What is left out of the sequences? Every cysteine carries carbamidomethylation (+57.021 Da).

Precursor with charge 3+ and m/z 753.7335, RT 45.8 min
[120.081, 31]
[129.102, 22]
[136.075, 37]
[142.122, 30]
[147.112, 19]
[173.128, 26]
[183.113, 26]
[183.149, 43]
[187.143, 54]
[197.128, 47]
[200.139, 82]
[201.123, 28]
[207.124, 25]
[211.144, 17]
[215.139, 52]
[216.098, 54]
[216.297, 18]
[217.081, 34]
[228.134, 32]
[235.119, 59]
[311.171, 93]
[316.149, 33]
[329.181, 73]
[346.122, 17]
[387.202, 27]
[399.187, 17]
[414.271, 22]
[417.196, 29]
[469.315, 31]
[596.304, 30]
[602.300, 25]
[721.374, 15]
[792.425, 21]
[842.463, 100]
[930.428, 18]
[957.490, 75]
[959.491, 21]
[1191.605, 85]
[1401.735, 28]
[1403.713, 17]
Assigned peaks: y1 (147.112), y4 (469.315), y7 (842.463), y8 (957.490), y10 (1191.605), y10^2 (596.304), y12 (1401.735), b2 (215.139), b3 (329.181), y1-H2O (129.102), y14-H2O^2 (792.425), b2-H2O (197.128), b3-H2O (311.171), a2 (187.143), internal-VT-CO (173.128), internal-VT-H2O (183.113), internal-PI-CO (183.149), internal-NI-CO (200.139), internal-VT (201.123), internal-PH-CO (207.124), internal-PI (211.144), internal-TN (216.098), internal-TD (217.081), internal-NI (228.134), internal-PH (235.119), internal-TDV (316.149), internal-TDVT (417.196)
Assignment: ITNITDVTPIPHN[Deamidated]GCRPPKK [high]
Modified residues: deamidation on N13; Bond coverage: 8 of 19; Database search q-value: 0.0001; Source protein: Small ribosomal subunit protein uS11 (rpsK, B4F1K7); Protein positions: 107-126

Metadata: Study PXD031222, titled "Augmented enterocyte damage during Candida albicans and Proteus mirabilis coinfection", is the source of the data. Species in the dataset: Candida albicans and Proteus mirabilis HI4320. Experimental condition: strain: HI4320; medium: KBM cell culture medium; treatment: none (unconditioned medium); time: 5 h. Digest: trypsin. Note that the instrument was Q Exactive HF.